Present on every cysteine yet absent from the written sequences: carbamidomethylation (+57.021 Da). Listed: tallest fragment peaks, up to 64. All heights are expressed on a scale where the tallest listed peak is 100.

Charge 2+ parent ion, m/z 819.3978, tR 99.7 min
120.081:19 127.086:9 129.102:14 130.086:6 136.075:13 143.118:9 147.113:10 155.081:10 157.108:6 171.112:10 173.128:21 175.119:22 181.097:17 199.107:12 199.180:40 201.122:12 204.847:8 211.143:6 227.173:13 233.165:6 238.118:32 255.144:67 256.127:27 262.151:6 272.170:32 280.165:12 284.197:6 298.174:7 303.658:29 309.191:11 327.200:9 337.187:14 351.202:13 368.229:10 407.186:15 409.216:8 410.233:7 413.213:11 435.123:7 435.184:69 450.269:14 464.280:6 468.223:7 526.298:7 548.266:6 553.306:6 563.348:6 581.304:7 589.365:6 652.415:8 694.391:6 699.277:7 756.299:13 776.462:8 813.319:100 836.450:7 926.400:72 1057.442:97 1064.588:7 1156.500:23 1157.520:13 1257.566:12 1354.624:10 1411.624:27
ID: unknown

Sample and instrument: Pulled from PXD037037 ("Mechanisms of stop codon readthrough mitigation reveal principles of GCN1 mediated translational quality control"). Species in the dataset: Caenorhabditis elegans and Homo sapiens. Enzymatic digestion was performed using trypsin. Fragmentation was carried out by HCD, with Q Exactive HF as the instrument.